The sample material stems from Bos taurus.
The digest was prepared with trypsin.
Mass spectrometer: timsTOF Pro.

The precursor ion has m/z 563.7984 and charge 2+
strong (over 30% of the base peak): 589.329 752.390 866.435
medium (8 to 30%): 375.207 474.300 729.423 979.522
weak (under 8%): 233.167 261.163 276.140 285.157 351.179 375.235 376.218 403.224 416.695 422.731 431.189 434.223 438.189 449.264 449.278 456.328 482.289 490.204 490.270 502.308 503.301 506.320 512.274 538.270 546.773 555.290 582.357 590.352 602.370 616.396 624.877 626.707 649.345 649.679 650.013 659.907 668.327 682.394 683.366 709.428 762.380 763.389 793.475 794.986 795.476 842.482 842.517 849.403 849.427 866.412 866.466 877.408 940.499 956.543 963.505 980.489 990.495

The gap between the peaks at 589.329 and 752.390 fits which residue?
The gap is 163.061, which matches tyrosine (Y), residue mass 163.063.

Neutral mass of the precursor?
First m/z − 1.00728, then × 2: 1125.582 Da.

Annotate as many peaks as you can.
mz,ion
866.435,y(7)
752.390,y(6)
589.329,y(5)
474.300,y(4)
375.207,b(3)
979.522,y(8)
233.167,a(2)
849.403,y(7)-NH3
261.163,b(2)
555.290,parent-NH3^2
375.235,y(3)
490.270,y(8)^2
538.270,b(4)

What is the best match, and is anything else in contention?
1. FLNYN(+0.98)VSIR (prob. 0.99)

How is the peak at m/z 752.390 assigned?
The peak at m/z 752.390 is y(6): the last 6 residues (YNVSIR), charge 1+.